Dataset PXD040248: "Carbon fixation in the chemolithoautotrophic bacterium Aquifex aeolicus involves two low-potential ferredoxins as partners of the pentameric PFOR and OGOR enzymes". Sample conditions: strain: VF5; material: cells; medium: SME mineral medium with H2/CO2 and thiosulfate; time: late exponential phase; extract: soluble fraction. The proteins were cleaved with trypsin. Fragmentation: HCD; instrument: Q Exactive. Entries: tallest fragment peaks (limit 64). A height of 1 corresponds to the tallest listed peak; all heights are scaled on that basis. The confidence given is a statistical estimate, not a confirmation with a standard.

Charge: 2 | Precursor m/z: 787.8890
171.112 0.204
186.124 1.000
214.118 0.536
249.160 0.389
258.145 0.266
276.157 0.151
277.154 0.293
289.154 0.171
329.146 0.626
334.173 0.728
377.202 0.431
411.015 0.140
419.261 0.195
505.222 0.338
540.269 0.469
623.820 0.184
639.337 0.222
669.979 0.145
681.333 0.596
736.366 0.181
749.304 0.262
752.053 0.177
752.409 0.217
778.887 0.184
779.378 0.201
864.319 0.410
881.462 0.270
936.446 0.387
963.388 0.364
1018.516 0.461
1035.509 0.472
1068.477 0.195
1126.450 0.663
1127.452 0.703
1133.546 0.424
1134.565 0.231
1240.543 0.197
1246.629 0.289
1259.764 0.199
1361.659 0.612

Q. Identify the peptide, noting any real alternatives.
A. NVDIDHELVYTEK (near certain)

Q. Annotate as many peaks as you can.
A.
  276.157 y2
  377.202 y3
  540.269 y4
  639.337 y5
  881.462 y7
  1018.516 y8
  1133.546 y9
  1246.629 y10
  623.820 y10++
  1361.659 y11
  681.333 y11++
  214.118 b2
  329.146 b3
  936.446 b8
  1035.509 b9
  258.145 y2-H2O
  186.124 a2
  778.887 p-H2O++
  779.378 p-NH3++

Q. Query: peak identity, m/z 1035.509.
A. You are looking at b9 at m/z 1035.509, which corresponds to the first 9 residues (NVDIDHELV), charge 1+.

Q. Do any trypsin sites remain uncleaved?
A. No missed sites.

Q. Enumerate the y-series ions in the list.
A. y2, y3, y4, y5, y7, y8, y9, y10 and y11.